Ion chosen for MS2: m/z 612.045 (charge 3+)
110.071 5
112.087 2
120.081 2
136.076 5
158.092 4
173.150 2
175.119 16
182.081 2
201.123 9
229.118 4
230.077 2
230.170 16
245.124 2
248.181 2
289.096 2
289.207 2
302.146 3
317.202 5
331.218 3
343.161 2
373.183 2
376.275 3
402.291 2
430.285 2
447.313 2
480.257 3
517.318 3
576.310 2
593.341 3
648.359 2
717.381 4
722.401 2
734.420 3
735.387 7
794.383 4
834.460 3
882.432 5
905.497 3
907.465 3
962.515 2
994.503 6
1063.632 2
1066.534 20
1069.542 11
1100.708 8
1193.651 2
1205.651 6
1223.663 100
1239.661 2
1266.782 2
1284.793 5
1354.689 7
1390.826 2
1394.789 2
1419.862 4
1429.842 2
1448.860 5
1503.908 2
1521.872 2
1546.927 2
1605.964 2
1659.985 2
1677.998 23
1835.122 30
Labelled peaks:
  175.12 y_1 +R
  734.42 y_6
  1390.83 y_10
  1503.91 y_11 +I
  331.22 b_1 +(+229.16)-T
  1100.71 b_6
  1284.79 b_8 +PS
  1546.93 b_10 +YV
  158.09 y_1-NH3
  1266.78 b_8-H2O
  1429.84 b_9-H2O
  112.09 imm R-NH3
  136.08 imm Y
  230.17 intact tag
Candidate: (+229.16)-TIGK(+229.16)LEPSYVIR [0.99]
Modifications: a TMT 6/10/11-plex tag on the N-terminus and a TMT 6/10/11-plex tag on K4
Molecular formula: C79[13C]8H146N18[15N]2O22
Monoisotopic mass: 1833.1130 Da
Cleavages seen: 6 of 11
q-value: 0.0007
Protein match: Vacuolar protein sorting-associated protein 11 homolog (VPS11, Q9H270)
Protein positions: 414-425
Order taken from the database: G3-E6, P7-S8, Y9-V10

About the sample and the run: Source species: Homo sapiens. Conditions of this sample: material: esophageal biopsy; multiplexed: Barrett's esophagus, paired adjacent normal and non-Barrett's control biopsies. The peptides come from proteins digested with trypsin. The measurements were made on Q Exactive HF-X. Note that fragments of known charge are reported as if singly charged.